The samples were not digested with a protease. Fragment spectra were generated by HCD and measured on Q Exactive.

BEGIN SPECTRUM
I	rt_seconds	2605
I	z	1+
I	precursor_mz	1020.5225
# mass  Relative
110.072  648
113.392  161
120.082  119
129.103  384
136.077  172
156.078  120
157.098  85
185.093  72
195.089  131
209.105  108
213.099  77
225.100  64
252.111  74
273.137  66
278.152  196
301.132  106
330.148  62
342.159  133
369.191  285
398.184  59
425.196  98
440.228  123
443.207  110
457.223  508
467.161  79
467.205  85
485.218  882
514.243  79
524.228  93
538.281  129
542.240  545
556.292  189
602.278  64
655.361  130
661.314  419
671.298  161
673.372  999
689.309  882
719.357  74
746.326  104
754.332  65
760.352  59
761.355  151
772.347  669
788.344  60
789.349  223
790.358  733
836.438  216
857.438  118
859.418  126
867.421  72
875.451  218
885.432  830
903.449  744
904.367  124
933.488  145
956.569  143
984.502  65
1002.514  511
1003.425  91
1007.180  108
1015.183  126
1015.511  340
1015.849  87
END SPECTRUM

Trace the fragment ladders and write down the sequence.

Precursor record: m/z 1020.5225 | charge 1+ | neutral mass 1019.515 Da.

For the y series, read from the C-terminus and start from water plus a proton (19.018):
y ion 673.372: +654.354 = a gap, left open
y ion 836.438: +163.066 = Y
y ion 933.488: +97.050 = P
How far from the last y ion to MH+? 87.03 = S

b ions read from the N-terminal end; the starting point is a proton (1.007):
b2 185.093: +184.086 = a gap that fits P + S (order open)
b4 485.218: +300.125 = a gap that fits H + Y, or N + W (order open)
b5 542.240: +57.022 = G
b6 689.309: +147.069 = F
b7 790.358: +101.049 = T
b8 903.449: +113.091 = L/I
From the last b ion to the whole peptide (MH+, less water): 99.06 = V

Given the precursor mass, the b ion at 485.218 and the y ion at 673.372 break bonds that are 137.06 apart: H

The assignment is SPYHGFTIV, and calculation gives its mass as 1019.508 Da. The ladders do not distinguish L from I.

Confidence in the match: almost certain, 99%
Fragment assignments: 110.072 imm H, 120.082 imm F, 136.077 imm Y, 157.098 a(2), 185.093 b(2), 195.089 int HG, 273.137 int YH-CO, 301.132 int YH, 342.159 int HGF, 398.184 int PYH, 443.207 int HGFT, 457.223 a(4), 467.205 b(4)-H2O, 485.218 b(4), 514.243 a(5), 524.228 b(5)-H2O, 542.240 b(5), 602.278 int PYHGF, 655.361 y(6)-H2O, 661.314 a(6), 671.298 b(6)-H2O, 673.372 y(6), 689.309 b(6), 772.347 b(7)-H2O, 790.358 b(7), 836.438 y(7), 875.451 a(8), 885.432 b(8)-H2O, 903.449 b(8), 933.488 y(8), 1002.514 p-H2O